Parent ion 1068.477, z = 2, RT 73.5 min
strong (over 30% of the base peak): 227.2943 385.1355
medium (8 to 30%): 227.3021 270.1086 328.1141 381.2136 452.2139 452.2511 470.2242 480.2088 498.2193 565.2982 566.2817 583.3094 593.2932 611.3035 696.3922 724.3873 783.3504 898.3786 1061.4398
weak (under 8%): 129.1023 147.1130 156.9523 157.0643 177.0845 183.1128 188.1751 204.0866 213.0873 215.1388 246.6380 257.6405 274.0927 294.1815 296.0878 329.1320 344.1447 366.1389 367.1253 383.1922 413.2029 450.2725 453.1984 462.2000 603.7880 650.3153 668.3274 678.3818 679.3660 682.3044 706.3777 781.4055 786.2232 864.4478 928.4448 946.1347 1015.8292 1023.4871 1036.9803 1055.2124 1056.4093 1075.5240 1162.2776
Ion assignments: y(1) +K at 147.1130, y(2) +F at 294.1815, y(3) +S at 381.2136, y(4) +A at 452.2511, y(6) +DD at 682.3044, y(7) +T at 783.3504, y(8) +D at 898.3786, y(9) +Y at 1061.4398, b(3) +GPD at 270.1086, b(4) +D at 385.1355, b(5) +I at 498.2193, b(6) +L at 611.3035, b(7) +L at 724.3873, b(8) +G at 781.4055, b(9) +M[+15.9949] at 928.4448, y(1)-H2O at 129.1023, b(4)-H2O at 367.1253, b(5)-H2O at 480.2088, b(6)-H2O at 593.2932, b(7)-H2O at 706.3777, b(9)-CH4SO at 864.4478, a(5) at 470.2242, a(6) at 583.3094, a(7) at 696.3922, internal-PD at 213.0873, internal-PDD at 328.1141, internal-DDI at 344.1447
Sequence: GPDDILLGM[+15.9949]FYDTDDASFK 99%
Modifications: oxidation on M9
Formula: C95H138N20O34S
Share of listed intensity explained: 56%
Precursor neutral mass: 2134.939 Da
Residues the ladder does not order: G1-D3

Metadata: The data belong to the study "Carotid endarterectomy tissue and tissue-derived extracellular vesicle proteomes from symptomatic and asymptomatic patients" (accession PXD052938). Source species: Homo sapiens. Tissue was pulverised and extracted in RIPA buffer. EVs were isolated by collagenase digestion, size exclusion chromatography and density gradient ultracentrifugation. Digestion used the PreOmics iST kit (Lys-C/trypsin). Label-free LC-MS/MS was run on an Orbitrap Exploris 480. Cleaved with trypsin. Acquired on Orbitrap Exploris 480 with HCD.